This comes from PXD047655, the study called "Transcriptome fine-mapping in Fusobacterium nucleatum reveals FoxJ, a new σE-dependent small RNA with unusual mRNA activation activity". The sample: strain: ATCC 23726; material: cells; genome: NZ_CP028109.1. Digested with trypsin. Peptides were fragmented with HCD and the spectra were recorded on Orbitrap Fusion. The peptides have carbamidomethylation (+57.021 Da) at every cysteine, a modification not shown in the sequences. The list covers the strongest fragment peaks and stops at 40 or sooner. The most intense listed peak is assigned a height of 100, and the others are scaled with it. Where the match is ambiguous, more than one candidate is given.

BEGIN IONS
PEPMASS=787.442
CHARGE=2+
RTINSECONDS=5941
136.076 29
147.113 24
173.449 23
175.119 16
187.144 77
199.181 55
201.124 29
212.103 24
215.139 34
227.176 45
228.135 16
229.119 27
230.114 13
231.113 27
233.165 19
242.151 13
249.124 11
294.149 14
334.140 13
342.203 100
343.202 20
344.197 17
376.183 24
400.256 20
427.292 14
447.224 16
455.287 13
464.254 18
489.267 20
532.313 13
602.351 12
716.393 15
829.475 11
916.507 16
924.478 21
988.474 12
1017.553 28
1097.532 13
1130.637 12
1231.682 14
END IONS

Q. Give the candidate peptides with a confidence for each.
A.
  TIQTLTSLNLLNDK: firm, 99%

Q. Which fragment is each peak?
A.
- 147.113: y(1)
- 376.183: y(3)
- 489.267: y(4)
- 602.351: y(5)
- 716.393: y(6)
- 829.475: y(7)
- 916.507: y(8)
- 1017.553: y(9)
- 1130.637: y(10)
- 1231.682: y(11)
- 215.139: b(2)
- 343.202: b(3)
- 187.144: a(2)

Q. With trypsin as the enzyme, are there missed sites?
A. Count: 0.

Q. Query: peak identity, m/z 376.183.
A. Ion: y(3). m/z: 376.183. Corresponds to the last 3 residues (NDK), charge 1+.

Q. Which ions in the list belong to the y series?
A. y1, y3, y4, y5, y6, y7, y8, y9, y10 and y11.

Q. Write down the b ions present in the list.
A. b2 and b3.